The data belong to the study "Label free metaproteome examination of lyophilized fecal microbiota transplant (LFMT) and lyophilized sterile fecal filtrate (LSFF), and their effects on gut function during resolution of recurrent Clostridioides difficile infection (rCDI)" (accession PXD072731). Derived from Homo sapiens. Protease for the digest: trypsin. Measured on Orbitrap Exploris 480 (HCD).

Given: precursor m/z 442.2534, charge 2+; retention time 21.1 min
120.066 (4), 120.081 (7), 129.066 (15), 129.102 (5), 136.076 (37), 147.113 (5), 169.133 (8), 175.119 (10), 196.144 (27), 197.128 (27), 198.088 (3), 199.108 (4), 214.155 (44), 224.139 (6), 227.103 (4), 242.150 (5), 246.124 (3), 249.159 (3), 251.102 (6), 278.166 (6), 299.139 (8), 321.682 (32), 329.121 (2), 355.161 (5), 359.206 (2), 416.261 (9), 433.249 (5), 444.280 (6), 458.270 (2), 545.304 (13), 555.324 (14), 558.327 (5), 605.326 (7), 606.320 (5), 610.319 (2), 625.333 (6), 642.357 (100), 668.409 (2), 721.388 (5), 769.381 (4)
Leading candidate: QSLPVSPR
Conf.: probable, 85%
Formula: C38H66N12O12 | Precursor mass error: -0.1 ppm | Backbone bonds with an ion: 5 of 7 | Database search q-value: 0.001 | Observed mass: 882.492 Da | Termini: one end was not made by the enzyme | Order taken from the database: Q1-S2, S6-P7
Annotated peaks: y1 = 175.119, b2-H2O = 198.088, y5^2+ = 278.166, y3 = 359.206, precursor-H2O^2+ = 433.249, y4 = 458.270, y5 = 555.324, y6 = 668.409